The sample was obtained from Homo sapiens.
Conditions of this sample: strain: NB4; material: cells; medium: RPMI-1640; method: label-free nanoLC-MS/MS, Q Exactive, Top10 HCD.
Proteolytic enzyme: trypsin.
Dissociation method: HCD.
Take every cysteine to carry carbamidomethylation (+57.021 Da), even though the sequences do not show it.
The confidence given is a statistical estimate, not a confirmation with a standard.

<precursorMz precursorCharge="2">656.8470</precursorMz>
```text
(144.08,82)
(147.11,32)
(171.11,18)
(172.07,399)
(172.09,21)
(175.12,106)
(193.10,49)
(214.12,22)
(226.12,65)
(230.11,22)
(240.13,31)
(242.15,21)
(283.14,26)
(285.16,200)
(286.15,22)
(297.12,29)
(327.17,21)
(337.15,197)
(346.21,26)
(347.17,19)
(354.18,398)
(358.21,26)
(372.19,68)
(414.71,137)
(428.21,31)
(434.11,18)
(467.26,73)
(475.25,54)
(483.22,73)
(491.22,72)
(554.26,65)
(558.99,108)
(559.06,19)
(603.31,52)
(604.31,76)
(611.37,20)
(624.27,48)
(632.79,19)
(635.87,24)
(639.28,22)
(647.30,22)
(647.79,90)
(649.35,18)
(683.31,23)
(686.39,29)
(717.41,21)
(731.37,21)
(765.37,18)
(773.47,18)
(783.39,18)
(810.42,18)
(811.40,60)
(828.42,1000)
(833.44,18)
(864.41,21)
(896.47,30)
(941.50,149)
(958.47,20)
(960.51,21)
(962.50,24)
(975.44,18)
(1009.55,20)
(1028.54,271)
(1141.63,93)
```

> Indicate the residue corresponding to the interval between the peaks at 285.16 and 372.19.
Here the gap is 87.03, a match for serine (S) with its residue mass of 87.03.

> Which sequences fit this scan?
(+43.01)-QLSLPQQEAQK - 99%

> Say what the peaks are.
| m/z | ion |
|---|---|
| 147.11 | y1 |
| 346.21 | y3 |
| 475.25 | y4 |
| 603.31 | y5 |
| 731.37 | y6 |
| 828.42 | y7 |
| 414.71 | y7^2 |
| 941.50 | y8 |
| 1028.54 | y9 |
| 1141.63 | y10 |
| 172.07 | b1 |
| 285.16 | b2 |
| 372.19 | b3 |
| 810.42 | y7-H2O |
| 811.40 | y7-NH3 |
| 354.18 | b3-H2O |
| 467.26 | b4-H2O |
| 144.08 | a1 |
| 226.12 | int. PQ |
| 483.22 | int. PQQE |
| 554.26 | int. PQQEA |